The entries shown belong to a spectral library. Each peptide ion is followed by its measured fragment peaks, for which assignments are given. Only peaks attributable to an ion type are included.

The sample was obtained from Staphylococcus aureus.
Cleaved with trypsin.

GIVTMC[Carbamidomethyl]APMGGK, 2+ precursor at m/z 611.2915
(86.097 m/z, 34) L/I immonium
(129.103 m/z, 100) y1-H2O
(130.086 m/z, 16) y1-NH3
(143.118 m/z, 68) a2
(147.114 m/z, 29) y1
(171.113 m/z, 54) b2
(261.156 m/z, 18) y3
(270.181 m/z, 15) b3
(489.250 m/z, 68) y5
(560.285 m/z, 32) y6
(720.316 m/z, 51) y7
(851.362 m/z, 41) y8
(952.405 m/z, 50) y9
(1051.467 m/z, 15) y10
Reliability: high

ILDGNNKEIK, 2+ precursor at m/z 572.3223
(84.081 m/z, 20) K-NH3 immonium
(86.097 m/z, 100) L/I immonium
(129.102 m/z, 31) y1-H2O
(130.087 m/z, 10) y1-NH3
(147.113 m/z, 20) y1
(199.181 m/z, 59) a2
(227.176 m/z, 12) b2
(260.197 m/z, 9) y2
(401.720 m/z, 5) y7^2
(459.239 m/z, 14) y8^2
(515.780 m/z, 23) y9^2
(802.439 m/z, 13) y7
(866.434 m/z, 4) b8-H2O
(884.452 m/z, 9) b8
(899.452 m/z, 5) y8-H2O
(917.471 m/z, 51) y8
(1013.529 m/z, 4) y9-NH3
(1030.550 m/z, 9) y9
Reliability: high